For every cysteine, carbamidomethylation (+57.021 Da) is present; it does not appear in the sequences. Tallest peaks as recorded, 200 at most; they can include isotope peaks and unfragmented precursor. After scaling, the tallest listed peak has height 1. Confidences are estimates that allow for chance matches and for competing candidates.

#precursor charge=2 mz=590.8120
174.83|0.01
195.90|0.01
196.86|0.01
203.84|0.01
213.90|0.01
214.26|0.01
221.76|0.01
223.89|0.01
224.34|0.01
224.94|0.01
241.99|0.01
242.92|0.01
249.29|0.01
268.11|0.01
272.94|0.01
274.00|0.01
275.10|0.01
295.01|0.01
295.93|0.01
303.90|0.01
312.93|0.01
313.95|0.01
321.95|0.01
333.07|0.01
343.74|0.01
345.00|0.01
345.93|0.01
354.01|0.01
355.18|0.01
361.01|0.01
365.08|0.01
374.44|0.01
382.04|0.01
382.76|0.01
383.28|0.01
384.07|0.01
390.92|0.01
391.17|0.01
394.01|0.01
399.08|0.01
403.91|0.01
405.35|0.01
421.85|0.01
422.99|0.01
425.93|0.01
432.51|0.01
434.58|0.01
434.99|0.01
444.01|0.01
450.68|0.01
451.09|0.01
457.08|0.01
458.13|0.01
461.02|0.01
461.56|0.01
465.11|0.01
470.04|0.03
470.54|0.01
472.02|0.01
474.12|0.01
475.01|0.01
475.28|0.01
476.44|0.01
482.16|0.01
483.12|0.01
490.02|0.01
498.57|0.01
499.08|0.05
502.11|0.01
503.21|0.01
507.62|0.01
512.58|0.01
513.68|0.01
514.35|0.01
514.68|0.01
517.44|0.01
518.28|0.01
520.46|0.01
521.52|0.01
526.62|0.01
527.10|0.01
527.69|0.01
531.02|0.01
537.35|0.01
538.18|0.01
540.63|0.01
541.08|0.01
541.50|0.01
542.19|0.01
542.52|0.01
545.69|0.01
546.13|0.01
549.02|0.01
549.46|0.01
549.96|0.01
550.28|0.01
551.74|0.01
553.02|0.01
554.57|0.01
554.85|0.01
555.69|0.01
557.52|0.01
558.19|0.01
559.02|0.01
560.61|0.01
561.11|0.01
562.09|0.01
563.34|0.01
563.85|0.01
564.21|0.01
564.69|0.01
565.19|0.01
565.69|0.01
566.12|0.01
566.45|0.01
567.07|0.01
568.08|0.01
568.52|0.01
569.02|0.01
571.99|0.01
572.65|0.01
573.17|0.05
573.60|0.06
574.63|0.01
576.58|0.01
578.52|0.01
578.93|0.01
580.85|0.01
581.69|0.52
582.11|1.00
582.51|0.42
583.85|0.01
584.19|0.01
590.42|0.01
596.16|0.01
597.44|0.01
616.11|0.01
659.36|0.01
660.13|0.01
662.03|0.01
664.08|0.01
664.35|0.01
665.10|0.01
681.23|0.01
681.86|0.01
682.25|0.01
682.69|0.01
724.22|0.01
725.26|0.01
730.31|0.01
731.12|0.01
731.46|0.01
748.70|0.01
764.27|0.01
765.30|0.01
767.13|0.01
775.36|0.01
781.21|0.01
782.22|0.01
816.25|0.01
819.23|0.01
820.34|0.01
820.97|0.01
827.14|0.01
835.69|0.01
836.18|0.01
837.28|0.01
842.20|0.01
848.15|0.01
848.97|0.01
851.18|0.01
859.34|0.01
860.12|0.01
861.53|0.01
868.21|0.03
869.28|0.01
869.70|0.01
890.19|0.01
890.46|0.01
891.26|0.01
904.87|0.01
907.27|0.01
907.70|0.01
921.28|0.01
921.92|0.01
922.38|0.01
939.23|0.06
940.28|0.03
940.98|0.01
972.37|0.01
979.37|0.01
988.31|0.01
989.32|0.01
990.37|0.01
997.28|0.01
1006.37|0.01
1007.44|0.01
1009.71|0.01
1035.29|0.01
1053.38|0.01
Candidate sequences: {"QIASGQNHAVR": 0.99}
Mods: none
Formula: C48H81N19O16
Calculated monoisotopic mass: 1179.6109 Da
Matched intensity: 40%
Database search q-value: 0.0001
Observed mass: 1179.609 Da
Peak annotations:
- 470.04: y9^2+
- 582.11: precursor-18^2+
- 868.21: y8
- 869.28: y8 isotope
- 939.23: y9
- 940.28: y9 isotope

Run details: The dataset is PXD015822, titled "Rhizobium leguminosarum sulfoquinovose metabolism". Sample source (organism): Rhizobium cf. leguminosarum. Experimental condition: material: whole cell lysate; treatment: sulfoquinovose. The proteins underwent trypsin digestion. Fragmentation by CID; spectra measured on LTQ Orbitrap Elite. Fragment m/z values are accurate only to about 0.5.